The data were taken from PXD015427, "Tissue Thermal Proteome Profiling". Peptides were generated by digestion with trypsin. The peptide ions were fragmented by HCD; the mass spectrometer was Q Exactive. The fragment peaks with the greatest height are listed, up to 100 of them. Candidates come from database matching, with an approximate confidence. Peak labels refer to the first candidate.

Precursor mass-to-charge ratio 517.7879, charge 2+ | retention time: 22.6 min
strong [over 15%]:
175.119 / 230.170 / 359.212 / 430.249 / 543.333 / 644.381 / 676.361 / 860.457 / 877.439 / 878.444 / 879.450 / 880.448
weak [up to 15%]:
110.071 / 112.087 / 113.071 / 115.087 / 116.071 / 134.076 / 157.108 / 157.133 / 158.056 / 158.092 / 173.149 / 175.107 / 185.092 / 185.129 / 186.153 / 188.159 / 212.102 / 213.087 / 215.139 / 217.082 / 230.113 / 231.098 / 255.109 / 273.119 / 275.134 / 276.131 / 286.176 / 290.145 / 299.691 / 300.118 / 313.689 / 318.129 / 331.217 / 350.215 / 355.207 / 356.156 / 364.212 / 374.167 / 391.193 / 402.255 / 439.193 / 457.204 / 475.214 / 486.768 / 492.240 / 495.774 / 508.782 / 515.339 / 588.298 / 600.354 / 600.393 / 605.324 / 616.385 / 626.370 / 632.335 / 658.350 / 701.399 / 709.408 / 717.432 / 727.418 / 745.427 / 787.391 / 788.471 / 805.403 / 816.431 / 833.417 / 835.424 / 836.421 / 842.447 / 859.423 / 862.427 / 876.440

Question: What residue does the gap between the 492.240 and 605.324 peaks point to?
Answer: The spacing of 113.084 matches leucine or isoleucine (L/I), whose residue mass is 113.084.

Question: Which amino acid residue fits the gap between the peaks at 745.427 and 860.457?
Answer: Observed difference: 115.030. Matching residue: aspartate (D). Residue mass: 115.027.

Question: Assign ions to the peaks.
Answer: immonium R-NH3 = 112.087; y1-H2O = 157.108; int AL-CO = 157.133; y1-NH3 = 158.092; y1 = 175.119; int AL = 185.129; int LT = 215.139; int TD = 217.082; cleaved tag = 230.170; y2-NH3 = 273.119; int ALT = 286.176; y2 = 290.145; int TTD-H2O = 300.118; int TTD = 318.129; a1 = 331.217; b1 = 359.212; y3-NH3 = 374.167; y3 = 391.193; a2 = 402.255; b2 = 430.249; y4-NH3 = 475.214; y4 = 492.240; parent-H2O^2 = 508.782; a3 = 515.339; b3 = 543.333; y5-NH3 = 588.298; y5 = 605.324; a4 = 616.385; b4-H2O = 626.370; b4 = 644.381; y6-H2O = 658.350; y6 = 676.361; a5 = 717.432; b5-H2O = 727.418; b5 = 745.427; b6-H2O = 842.447; b6 = 860.457

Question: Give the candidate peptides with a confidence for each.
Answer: (tmt)-EALTTDR 99%

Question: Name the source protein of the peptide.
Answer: Protein kinase C delta type (Prkcd, P09215), residues 34 to 40.